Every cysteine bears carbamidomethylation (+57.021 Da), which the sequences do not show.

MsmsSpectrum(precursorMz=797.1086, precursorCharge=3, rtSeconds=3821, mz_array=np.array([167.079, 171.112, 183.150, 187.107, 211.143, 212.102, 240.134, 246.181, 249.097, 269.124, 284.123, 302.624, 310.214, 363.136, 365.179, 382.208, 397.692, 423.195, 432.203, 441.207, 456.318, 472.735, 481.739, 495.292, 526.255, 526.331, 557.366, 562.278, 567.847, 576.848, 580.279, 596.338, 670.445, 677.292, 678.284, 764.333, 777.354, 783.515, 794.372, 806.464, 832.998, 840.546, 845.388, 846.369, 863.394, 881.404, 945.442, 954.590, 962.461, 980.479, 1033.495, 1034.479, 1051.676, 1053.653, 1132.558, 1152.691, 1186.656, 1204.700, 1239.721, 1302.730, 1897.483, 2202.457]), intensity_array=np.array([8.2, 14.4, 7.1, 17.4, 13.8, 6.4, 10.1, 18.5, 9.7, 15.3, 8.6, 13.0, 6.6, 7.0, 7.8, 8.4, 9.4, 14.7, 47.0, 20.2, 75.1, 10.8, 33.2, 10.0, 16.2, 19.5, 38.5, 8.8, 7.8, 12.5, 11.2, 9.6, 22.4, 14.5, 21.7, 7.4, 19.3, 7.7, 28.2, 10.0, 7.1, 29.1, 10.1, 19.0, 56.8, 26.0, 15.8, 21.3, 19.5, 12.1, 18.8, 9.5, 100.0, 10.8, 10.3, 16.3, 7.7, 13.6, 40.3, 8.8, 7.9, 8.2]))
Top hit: QHNTVDVSVAVSTPNGLITPIVK (firm)
Mods: none
Chemical formula: C105H177N29O34
Source protein: Acetyltransferase component of pyruvate dehydrogenase complex (ASPBRDRAFT_42030, A0A1L9UKU3)
Protein positions: 338-360
Order not fixed by the main ion series: Q1-V5, D6-V7, G16-L17, P20-I21, V22-K23
Fragment ions: {"171.112": "internal-VA", "187.107": "internal-VS", "211.143": "internal-PI", "212.102": "internal-PN", "246.181": "y2", "249.097": "b2-NH3", "269.124": "internal-PNG", "363.136": "b3-NH3", "382.208": "internal-PNGL", "397.692": "b7++", "432.203": "b8-H2O++", "441.207": "b8++", "456.318": "y4", "481.739": "b9-H2O++", "495.292": "internal-PNGLI", "526.255": "b10++", "526.331": "y10++", "557.366": "y5", "567.847": "y11-H2O++", "576.848": "y11++", "580.279": "b5", "596.338": "internal-PNGLIT", "670.445": "y6", "677.292": "b6-H2O", "678.284": "b6-NH3", "777.354": "b7-NH3", "794.372": "b7", "840.546": "y8", "863.394": "b8-H2O", "881.404": "b8", "954.590": "y9", "962.461": "b9-H2O", "980.479": "b9", "1033.495": "b10-H2O", "1034.479": "b10-NH3", "1132.558": "b11-H2O", "1152.691": "y11", "1239.721": "y12"}

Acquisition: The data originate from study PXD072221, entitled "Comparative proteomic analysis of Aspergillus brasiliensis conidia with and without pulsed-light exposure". Organism: Aspergillus brasiliensis CBS 101740. Recorded for this sample: strain: CBS 101740; material: conidia; treatment: pulsed light; dose: 1.24 J/cm2. Peptides were produced with trypsin as the protease. Instrument used: Q Exactive HF.